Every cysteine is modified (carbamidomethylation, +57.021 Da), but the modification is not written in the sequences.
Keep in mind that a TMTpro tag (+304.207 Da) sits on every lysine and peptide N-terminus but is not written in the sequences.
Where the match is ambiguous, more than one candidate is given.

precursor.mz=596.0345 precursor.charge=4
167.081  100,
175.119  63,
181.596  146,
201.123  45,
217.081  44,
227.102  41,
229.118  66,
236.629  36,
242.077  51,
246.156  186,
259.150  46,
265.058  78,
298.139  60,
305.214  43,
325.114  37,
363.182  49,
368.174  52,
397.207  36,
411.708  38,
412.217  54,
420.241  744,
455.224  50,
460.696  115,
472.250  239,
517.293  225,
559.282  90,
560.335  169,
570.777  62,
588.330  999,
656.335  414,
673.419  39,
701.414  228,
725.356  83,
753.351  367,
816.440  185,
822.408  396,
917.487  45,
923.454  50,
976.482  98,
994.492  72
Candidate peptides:
1) DPALDTN(deam)GSLATPS(ph)PSPEAR (probable, 90%)
Modified residues: deamidation on N7 and phosphorylation on S14; Molecular formula: C91[13C]7H159N24[15N]2O40P; Error: -1.3 ppm; Intensity explained: 83%; Bond coverage: 12 of 19; Source protein: LIM domain-binding protein 3 (Ldb3, Q9JKS4); Protein positions: 108-127; Organism: Mus musculus
Matched peaks:
y1	175.119
int(SL)	201.123
int(DT)	217.081
int(PE)	227.102
int(LD)	229.118
y4^2+	236.629
y2	246.156
int(PS(ph))	265.058
int(PEA)	298.139
tag ion	305.214
y7-H3PO4^2+	363.182
int(PALD)	397.207
y8-H3PO4^2+	411.708
b1	420.241
y4-NH3	455.224
y8^2+	460.696
y4	472.250
b2	517.293
y5	559.282
a3	560.335
b3	588.330
y6	656.335
a4	673.419
b4	701.414
y7-H3PO4	725.356
b5	816.440
y8-H3PO4	822.408
b6	917.487
y9-H3PO4	923.454
y10-H3PO4	994.492

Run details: Sample from Mus musculus. Experimental condition: strain: Collaborative Cross strains (mixed in multiplex); material: heart; treatment: fasted 6 hours; extract: Fe-NTA phosphopeptide enrichment; multiplexed samples: male and female mice of 58 Collaborative Cross strains plus pooled reference. Digest: trypsin. Fragmentation mode: HCD.